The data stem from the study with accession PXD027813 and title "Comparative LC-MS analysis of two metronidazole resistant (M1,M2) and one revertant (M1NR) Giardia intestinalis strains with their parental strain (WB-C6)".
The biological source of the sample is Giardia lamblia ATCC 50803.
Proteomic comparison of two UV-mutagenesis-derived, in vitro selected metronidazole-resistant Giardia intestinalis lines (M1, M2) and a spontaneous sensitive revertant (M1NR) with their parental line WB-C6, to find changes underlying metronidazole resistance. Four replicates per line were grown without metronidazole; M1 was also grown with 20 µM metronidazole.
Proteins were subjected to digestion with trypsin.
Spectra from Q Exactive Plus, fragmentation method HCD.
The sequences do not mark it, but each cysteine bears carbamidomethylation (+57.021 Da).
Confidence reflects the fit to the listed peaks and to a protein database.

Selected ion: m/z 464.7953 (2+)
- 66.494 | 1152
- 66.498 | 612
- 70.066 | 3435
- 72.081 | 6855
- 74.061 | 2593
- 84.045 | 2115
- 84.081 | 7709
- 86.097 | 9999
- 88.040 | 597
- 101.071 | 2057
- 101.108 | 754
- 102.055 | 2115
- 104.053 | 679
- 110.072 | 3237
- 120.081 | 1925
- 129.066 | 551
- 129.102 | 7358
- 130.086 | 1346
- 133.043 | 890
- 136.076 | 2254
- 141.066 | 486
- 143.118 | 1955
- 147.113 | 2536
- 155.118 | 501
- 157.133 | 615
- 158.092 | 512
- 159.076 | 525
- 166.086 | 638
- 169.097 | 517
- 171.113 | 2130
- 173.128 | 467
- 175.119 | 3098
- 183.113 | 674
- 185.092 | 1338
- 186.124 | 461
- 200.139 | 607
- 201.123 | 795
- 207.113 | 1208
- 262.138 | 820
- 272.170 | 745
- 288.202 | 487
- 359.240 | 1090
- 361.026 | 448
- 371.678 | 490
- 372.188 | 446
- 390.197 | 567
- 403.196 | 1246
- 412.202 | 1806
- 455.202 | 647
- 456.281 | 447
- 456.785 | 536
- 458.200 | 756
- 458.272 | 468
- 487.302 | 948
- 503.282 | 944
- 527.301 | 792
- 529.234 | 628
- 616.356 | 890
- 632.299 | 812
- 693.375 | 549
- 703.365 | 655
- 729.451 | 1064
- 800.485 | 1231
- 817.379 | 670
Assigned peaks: {"147.113": "y1", "262.138": "y2", "390.197": "y3", "503.282": "y4", "729.451": "y6", "800.485": "y7", "200.139": "b2", "129.102": "y1-H2O", "130.086": "y1-NH3", "372.188": "y3-H2O", "183.113": "b2-NH3", "101.108": "a1", "456.281": "parent-NH3 2+", "84.045": "immonium Q-NH3", "84.081": "immonium K-NH3", "86.097": "immonium L/I", "88.040": "immonium D", "101.071": "immonium Q"}
Peptide candidates:
- KALIIQDK 0.99
Modified residues: none; Molecular formula: C42H77N11O12; Explained intensity: 42%; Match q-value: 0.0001; Species: Giardia intestinalis; Order not fixed by the main ion series: none